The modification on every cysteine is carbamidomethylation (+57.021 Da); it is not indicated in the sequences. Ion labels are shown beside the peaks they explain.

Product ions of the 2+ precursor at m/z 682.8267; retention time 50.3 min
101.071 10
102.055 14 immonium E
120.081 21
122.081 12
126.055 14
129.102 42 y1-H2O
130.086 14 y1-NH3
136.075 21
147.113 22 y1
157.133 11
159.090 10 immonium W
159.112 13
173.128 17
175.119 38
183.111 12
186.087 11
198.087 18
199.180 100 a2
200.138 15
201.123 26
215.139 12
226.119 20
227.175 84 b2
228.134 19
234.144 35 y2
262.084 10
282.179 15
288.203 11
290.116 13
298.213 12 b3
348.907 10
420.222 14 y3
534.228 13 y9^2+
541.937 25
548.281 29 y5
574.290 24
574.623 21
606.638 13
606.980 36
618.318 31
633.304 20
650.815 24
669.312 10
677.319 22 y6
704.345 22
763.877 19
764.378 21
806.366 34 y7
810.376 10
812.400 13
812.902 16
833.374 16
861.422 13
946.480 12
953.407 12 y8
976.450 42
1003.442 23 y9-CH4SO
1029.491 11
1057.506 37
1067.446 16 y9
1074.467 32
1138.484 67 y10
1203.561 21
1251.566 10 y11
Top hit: ILANM[Oxidation]EEGAWSK (prob. 0.99)
Molecular formula: C59H93N15O20S | Mass error: -3.9 ppm | Bonds covered: 10 of 11 | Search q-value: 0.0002 | Protein match: non-specific serine/threonine protein kinase (AXG93_163s1400, A0A176VD59) | Taxon: Marchantia polymorpha | Precursor neutral mass: 1363.639 Da | Order not shown by the fragments: G8-A9

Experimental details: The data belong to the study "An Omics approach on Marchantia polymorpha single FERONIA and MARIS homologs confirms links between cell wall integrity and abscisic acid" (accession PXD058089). The sample is from Marchantia polymorpha. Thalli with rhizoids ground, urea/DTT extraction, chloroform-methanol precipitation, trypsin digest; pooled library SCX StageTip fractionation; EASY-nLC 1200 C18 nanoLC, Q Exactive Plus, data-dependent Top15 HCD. Conditions of this sample: run type: fraction series; material: thallus with rhizoids; pooled conditions: Tak-1, Tak-2, Mpfer-1, Mpmri-1; extract: strong cation exchange fractionation; fraction: SCX fraction 6. enzyme=trypsin. The fragmentation method was HCD, and the measurements were made on Q Exactive Plus.